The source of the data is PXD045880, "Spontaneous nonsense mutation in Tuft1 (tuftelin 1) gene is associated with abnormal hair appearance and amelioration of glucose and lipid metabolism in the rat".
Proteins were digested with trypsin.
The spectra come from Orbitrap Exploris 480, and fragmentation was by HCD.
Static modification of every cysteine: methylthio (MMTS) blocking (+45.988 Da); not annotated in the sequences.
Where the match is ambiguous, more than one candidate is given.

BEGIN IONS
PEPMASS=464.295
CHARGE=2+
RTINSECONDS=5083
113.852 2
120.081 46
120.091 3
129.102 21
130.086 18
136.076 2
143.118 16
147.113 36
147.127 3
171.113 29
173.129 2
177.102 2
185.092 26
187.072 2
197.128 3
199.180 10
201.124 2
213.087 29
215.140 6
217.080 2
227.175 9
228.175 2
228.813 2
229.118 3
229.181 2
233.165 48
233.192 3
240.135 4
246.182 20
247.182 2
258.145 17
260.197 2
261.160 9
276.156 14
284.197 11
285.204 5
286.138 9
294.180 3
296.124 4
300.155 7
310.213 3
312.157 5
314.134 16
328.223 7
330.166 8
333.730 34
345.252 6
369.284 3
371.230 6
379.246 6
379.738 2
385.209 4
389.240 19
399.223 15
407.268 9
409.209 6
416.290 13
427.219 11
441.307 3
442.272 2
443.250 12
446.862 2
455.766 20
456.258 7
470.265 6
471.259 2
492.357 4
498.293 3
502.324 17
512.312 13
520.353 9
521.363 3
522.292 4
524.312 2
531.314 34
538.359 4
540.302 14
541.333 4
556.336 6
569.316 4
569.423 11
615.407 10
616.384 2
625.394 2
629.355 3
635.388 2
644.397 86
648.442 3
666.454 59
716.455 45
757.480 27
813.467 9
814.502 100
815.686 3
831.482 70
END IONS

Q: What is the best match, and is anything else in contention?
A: LGILDAVVK
Confidence: 90%

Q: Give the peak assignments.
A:
- y1-H2O, 129.102
- y1-NH3, 130.086
- a2, 143.118
- y1, 147.113
- b2, 171.113
- y2, 246.182
- b3, 284.197
- int(DAV), 286.138
- int(LDA), 300.155
- y3-NH3, 328.223
- y3, 345.252
- y7²⁺, 379.246
- int(DAVV), 385.209
- int(GILD), 399.223
- y4, 416.290
- b5, 512.312
- y5, 531.314
- y6, 644.397
- y7, 757.480
- y8, 814.502

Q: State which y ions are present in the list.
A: y1, y2, y3, y4, y5, y6, y7 and y8.

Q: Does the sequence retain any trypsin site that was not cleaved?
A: Count: 0.

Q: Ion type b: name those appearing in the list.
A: b2, b3 and b5.

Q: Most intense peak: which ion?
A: Identity of m/z 814.502: y8 - the last 8 residues (GILDAVVK), charge 1+.